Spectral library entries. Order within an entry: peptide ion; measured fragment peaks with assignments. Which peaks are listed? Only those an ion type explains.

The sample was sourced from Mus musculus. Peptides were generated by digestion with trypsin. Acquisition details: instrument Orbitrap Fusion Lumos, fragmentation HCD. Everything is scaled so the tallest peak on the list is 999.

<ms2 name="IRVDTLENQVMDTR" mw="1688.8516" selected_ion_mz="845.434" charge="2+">
<productMz>158.092 175.119 243.109 253.166 259.140 270.193 276.167 374.168 391.194 467.262 484.288 505.209 522.234 568.309 585.336 621.303 670.425 698.420 749.361 799.467 827.462 836.429 863.404 941.505 992.446 1041.568 1069.563 1105.530 1140.637 1168.631 1206.578 1271.678 1299.673 1321.605 1396.688 1397.668 1414.699 1420.673 1559.748</productMz>
<rel>65 151 26 286 78 68 999 26 25 31 279 25 29 33 46 30 25 81 29 57 150 44 123 110 91 91 115 91 105 45 247 47 46 100 26 23 547 148 38</rel>
<annotation>"y1-NH3" "y1" "internal NQ" "b2-NH3" "y2-NH3" "b2" "y2" "y3-NH3" "y3" "b4-NH3" "b4" "y4-NH3" "y4" "b5-NH3" "b5" "y5" "a6" "b6" "y6" "a7" "b7" "precursor-H2O++" "y7" "b8" "y8" "a9" "b9" "y9" "a10" "b10" "y10" "a11" "b11" "y11" "b12-H2O" "b12-NH3" "b12" "y12" "y13-NH3"</annotation>
</ms2>
Match confidence: confident

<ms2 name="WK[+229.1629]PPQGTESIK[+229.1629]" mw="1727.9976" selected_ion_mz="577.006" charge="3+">
<productMz>159.076 159.092 167.118 195.113 198.124 226.119 230.170 283.140 321.203 323.172 376.276 380.193 384.188 455.319 481.240 487.280 489.360 516.350 527.318 535.806 536.299 544.345 544.812 558.381 584.332 593.338 610.283 687.424 705.435 771.966 806.482 845.493 863.504 973.553 974.536 991.562 1070.603 1088.615 1185.668</productMz>
<rel>59 105 36 109 47 200 999 75 34 150 711 53 38 61 36 72 293 79 205 75 58 937 244 33 95 584 41 87 359 34 193 113 736 38 186 160 42 302 33</rel>
<annotation>"internal GT" "immonium W" "internal PP-CO" "internal PP" "internal PQ-CO" "internal PQ" "whole tag" "internal PQG" "b3++" "internal PPQ" "y1" "internal PPQG" "internal PQGT" "internal K[+229.1629]P" "internal PPQGT" "y7-H2O++" "y2" "a2" "b2-NH3" "y8-H2O++" "y8-NH3++" "b2" "y8++" "y3-H2O" "y9-H2O++" "y9++" "internal PPQGTE" "y4-H2O" "y4" "y10++" "y5" "y6-H2O" "y6" "y7-H2O" "y7-NH3" "y7" "y8-H2O" "y8" "y9"</annotation>
</ms2>
Match confidence: confident